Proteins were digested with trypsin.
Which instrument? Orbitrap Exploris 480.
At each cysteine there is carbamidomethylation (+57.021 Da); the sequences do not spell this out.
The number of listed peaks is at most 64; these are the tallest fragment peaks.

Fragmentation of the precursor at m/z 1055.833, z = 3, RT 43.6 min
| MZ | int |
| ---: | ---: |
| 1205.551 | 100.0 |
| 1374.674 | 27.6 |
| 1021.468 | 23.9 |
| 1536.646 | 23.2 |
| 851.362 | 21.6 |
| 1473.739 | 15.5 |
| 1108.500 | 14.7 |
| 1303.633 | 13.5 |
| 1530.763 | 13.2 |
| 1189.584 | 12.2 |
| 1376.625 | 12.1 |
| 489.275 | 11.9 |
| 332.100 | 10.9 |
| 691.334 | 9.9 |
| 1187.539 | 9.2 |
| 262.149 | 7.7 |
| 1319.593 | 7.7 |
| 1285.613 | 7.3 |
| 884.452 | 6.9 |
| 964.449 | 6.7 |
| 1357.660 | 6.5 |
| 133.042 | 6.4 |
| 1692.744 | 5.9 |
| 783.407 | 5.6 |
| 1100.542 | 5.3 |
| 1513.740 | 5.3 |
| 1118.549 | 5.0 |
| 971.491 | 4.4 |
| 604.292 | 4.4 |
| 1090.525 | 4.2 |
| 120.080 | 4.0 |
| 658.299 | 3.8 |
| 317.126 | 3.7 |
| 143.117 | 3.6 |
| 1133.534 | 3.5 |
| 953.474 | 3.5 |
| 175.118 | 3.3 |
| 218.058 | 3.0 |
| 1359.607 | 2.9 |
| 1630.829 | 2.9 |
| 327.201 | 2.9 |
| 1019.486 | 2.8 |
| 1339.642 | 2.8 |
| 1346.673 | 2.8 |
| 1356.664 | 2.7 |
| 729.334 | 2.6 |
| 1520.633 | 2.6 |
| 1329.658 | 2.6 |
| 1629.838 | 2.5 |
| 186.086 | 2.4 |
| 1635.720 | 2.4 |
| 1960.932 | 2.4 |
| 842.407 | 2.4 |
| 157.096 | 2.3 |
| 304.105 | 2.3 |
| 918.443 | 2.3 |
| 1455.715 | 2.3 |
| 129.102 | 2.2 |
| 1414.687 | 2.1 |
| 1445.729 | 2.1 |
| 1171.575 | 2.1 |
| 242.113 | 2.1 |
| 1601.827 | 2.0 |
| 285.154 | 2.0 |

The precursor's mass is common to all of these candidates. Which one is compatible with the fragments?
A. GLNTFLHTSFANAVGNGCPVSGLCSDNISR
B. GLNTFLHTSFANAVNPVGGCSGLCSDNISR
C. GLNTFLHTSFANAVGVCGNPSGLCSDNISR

Answer C: GLNTFLHTSFANAVGVCGNPSGLCSDNISR. The b and y ions that match come to 21 for A, 18 for B and 26 for C.

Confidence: almost certain
What each peak is: 120.080 is F immonium, 129.102 is int(VG-CO), 133.042 is C(cam) immonium, 143.117 is a2, 157.096 is int(VG), 175.118 is y1, 186.086 is int(AN), 218.058 is int(CG), 242.113 is int(PSG), 262.149 is y2, 285.154 is b3, 317.126 is int(GVC), 327.201 is int(AVGV), 332.100 is int(CGN), 489.275 is y4, 691.334 is y6, 783.407 is b7, 851.362 is y7, 884.452 is b8, 953.474 is b9-H2O, 964.449 is y8, 971.491 is b9, 1021.468 is y9, 1100.542 is b10-H2O, 1108.500 is y10, 1118.549 is b10, 1171.575 is b11-H2O, 1187.539 is y11-H2O, 1189.584 is b11, 1205.551 is y11, 1303.633 is b12, 1319.593 is y12, 1346.673 is a13, 1356.664 is b13-H2O, 1374.674 is b13, 1376.625 is y13, 1473.739 is b14, 1513.740 is b15-NH3, 1530.763 is b15, 1536.646 is y14, 1601.827 is a16, 1629.838 is b16, 1630.829 is b16 isotope, 1635.720 is y15, 1692.744 is y16, 1960.932 is b19